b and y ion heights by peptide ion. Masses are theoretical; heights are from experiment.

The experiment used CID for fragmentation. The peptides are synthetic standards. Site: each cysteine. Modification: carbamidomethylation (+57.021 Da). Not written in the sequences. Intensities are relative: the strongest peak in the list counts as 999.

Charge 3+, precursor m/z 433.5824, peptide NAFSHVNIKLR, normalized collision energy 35
• 186.0873 — 60 = b2
• 288.2030 — 20 = y2
• 322.2161 — 10 = y5^2
• 333.1557 — 40 = b3
• 371.7503 — 90 = y6^2
• 416.2980 — 60 = y3
• 440.2798 — 50 = y7^2
• 483.7958 — 200 = y8^2
• 557.2466 — 999 = b5
• 562.8142 — 10 = b10^2
• 592.8486 — 80 = y10^2
• 643.4250 — 10 = y5

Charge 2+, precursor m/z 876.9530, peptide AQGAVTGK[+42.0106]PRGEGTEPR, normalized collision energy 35
• 272.1717 — 340 = y2
• 328.1616 — 10 = b4
• 401.2143 — 20 = y3
• 499.7543 — 20 = y9^2
• 502.2620 — 20 = y4
• 528.2776 — 20 = b6
• 559.2834 — 270 = y5
• 585.2991 — 20 = b7
• 613.3178 — 20 = y11^2
• 626.3256 — 20 = b13^2
• 663.8417 — 50 = y12^2
• 688.3260 — 60 = y6
• 713.3759 — 20 = y13^2
• 745.3475 — 140 = y7
• 748.8944 — 60 = y14^2
• 755.4046 — 60 = b8
• 777.4052 — 40 = y15^2
• 789.8972 — 10 = b16^2
• 841.4344 — 50 = y16^2
• 998.5014 — 50 = y9
• 1008.5585 — 70 = b10
• 1194.6226 — 310 = b12
• 1225.6284 — 10 = y11
• 1251.6440 — 20 = b13
• 1352.6917 — 20 = b14
• 1481.7343 — 999 = b15
• 1578.7871 — 10 = b16

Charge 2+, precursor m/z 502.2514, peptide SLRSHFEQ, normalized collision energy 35
• 147.0764 — 60 = y1
• 222.6319 — 60 = b4^2
• 276.1190 — 60 = y2
• 291.1613 — 20 = b5^2
• 357.2245 — 70 = b3
• 364.6956 — 180 = b6^2
• 402.1934 — 50 = y6^2
• 423.1874 — 130 = y3
• 429.2169 — 999 = b7^2
• 444.2565 — 60 = b4
• 458.7354 — 20 = y7^2
• 560.2463 — 20 = y4
• 581.3154 — 400 = b5
• 647.2784 — 60 = y5
• 728.3839 — 370 = b6
• 803.3795 — 50 = y6
• 857.4265 — 420 = b7

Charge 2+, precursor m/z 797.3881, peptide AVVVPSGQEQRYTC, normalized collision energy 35
• 270.1812 — 140 = b3
• 280.0962 — 30 = y2
• 369.2496 — 130 = b4
• 443.1595 — 30 = y3
• 599.2606 — 50 = y4
• 610.3559 — 30 = b7
• 613.2670 — 470 = y10^2
• 657.8437 — 50 = b12^2
• 662.8011 — 310 = y11^2
• 708.3675 — 290 = b13^2
• 712.3354 — 100 = y12^2
• 727.3192 — 60 = y5
• 738.4145 — 50 = b8
• 761.8696 — 40 = y13^2
• 856.3618 — 40 = y6
• 867.4570 — 30 = b9
• 984.4203 — 10 = y7
• 995.5156 — 20 = b10
• 1041.4418 — 40 = y8
• 1128.4739 — 40 = y9
• 1151.6167 — 40 = b11
• 1225.5266 — 999 = y10
• 1314.6801 — 80 = b12
• 1324.5950 — 60 = y11
• 1415.7278 — 90 = b13

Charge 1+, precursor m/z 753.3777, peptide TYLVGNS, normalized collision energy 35
• 265.1183 — 280 = b2
• 277.1143 — 60 = y3
• 376.1827 — 609 = y4
• 378.2024 — 829 = b3
• 477.2708 — 999 = b4
• 489.2667 — 649 = y5
• 534.2922 — 460 = b5
• 648.3351 — 719 = b6
• 652.3301 — 20 = y6

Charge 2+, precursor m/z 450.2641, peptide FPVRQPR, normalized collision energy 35
• 175.1190 — 954 = y1
• 245.1284 — 318 = b2
• 272.1717 — 681 = y2
• 278.6693 — 318 = y4^2
• 314.6819 — 91 = b5^2
• 328.2036 — 272 = y5^2
• 344.1969 — 272 = b3
• 363.2083 — 91 = b6^2
• 376.7299 — 999 = y6^2
• 400.2303 — 636 = y3
• 500.2980 — 409 = b4
• 556.3314 — 227 = y4
• 628.3566 — 454 = b5
• 655.3998 — 182 = y5
• 725.4093 — 272 = b6
• 752.4526 — 45 = y6

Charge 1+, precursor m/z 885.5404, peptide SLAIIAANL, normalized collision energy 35
• 272.1605 — 62 = b3
• 385.2445 — 187 = b4
• 498.3286 — 421 = b5
• 501.3031 — 219 = y5
• 569.3657 — 468 = b6
• 614.3872 — 94 = y6
• 640.4028 — 999 = b7
• 685.4243 — 125 = y7
• 754.4457 — 718 = b8
• 798.5084 — 47 = y8

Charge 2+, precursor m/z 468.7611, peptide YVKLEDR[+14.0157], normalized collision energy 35
• 189.1346 — 120 = y1
• 263.1390 — 120 = b2
• 304.1616 — 190 = y2
• 337.6952 — 999 = y5^2
• 387.2294 — 160 = y6^2
• 391.2340 — 40 = b3
• 433.2041 — 260 = y3
• 504.3181 — 120 = b4
• 546.2882 — 649 = y4
• 633.3607 — 120 = b5
• 674.3832 — 759 = y5
• 748.3876 — 100 = b6
• 773.4516 — 20 = y6

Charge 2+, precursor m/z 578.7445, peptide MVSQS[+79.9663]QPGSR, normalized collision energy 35
• 175.1190 — 40 = y1
• 231.1162 — 180 = b2
• 262.1510 — 50 = y2
• 272.6455 — 30 = y5^2
• 318.1482 — 90 = b3
• 319.1725 — 40 = y3
• 416.2252 — 999 = y4
• 446.2068 — 70 = b4
• 463.6900 — 629 = y8^2
• 513.2242 — 80 = y9^2
• 544.2838 — 170 = y5
• 613.2051 — 90 = b5
• 711.2822 — 210 = y6
• 741.2637 — 140 = b6
• 839.3407 — 20 = y7
• 895.3380 — 30 = b8
• 926.3727 — 509 = y8
• 982.3700 — 40 = b9
• 1025.4412 — 10 = y9